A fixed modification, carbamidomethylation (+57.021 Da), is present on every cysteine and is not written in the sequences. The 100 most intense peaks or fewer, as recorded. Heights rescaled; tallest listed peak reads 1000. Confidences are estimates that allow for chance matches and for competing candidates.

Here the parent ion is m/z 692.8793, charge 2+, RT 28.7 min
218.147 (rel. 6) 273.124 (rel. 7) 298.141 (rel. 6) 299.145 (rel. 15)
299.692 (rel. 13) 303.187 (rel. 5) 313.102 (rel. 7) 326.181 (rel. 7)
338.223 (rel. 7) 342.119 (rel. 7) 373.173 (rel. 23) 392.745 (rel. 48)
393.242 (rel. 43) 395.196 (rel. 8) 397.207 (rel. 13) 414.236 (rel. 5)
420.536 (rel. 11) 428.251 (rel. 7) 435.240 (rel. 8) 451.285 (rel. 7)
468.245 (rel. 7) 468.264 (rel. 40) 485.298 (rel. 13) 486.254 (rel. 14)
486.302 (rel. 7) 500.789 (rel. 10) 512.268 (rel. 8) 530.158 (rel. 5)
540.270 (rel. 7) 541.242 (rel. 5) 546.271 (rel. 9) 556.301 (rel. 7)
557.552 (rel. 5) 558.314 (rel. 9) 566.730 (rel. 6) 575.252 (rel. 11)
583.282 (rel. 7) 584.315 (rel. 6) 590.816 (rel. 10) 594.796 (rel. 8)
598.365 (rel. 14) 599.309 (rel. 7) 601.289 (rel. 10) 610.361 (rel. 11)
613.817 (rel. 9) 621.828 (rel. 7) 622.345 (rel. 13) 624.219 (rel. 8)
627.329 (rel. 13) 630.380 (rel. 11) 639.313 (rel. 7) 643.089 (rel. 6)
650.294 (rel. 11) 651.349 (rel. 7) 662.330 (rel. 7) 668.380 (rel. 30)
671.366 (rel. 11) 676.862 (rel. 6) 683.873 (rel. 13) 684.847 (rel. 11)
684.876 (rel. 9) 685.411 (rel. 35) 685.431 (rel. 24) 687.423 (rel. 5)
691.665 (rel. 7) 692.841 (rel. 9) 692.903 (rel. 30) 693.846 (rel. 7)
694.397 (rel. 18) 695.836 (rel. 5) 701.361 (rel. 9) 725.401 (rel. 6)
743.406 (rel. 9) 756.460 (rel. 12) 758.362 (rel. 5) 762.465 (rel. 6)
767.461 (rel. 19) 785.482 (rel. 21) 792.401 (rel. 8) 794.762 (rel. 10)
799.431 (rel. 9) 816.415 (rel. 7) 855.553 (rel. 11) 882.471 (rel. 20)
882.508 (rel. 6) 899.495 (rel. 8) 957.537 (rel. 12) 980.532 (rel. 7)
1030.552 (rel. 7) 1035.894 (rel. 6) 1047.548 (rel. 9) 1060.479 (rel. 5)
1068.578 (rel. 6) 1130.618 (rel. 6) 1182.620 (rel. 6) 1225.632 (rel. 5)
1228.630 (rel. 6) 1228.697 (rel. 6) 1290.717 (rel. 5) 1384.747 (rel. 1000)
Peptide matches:
1) AAETIDVSLPGRR: 0.90
Modified residues: none
Theoretical neutral mass: 1383.7470 Da
Error: -2.2 ppm
Intensity explained: 14%
Protein match: Phenylalanine--tRNA ligase alpha subunit (pheS, P67037)
Residues: 88-100
Measured neutral mass: 1383.744 Da
Cleavage: one end was not made by the enzyme
Marked peaks:
| m/z | ion |
|---|---|
| 373.173 | b4 |
| 392.745 | y7(2+) |
| 468.245 | b5-H2O |
| 468.264 | y4-NH3 |
| 485.298 | y4 |
| 486.254 | b5 |
| 486.302 | y4+i |
| 583.282 | b6-H2O |
| 601.289 | b6 |
| 668.380 | y6-NH3 |
| 683.873 | precursor-H2O(2+) |
| 685.411 | y6 |
| 767.461 | y7-NH3 |
| 882.471 | b9-H2O |
| 899.495 | y8 |
| 1225.632 | y11-NH3 |

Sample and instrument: Species in the dataset: Saccharomyces cerevisiae and Escherichia coli str. K-12 substr. W3110. Conditions of this sample: extract: newly synthesised protein eluate (amino acid-blocked streptavidin beads). enzyme=trypsin. Acquired on Bruker Daltonics timsTOF series.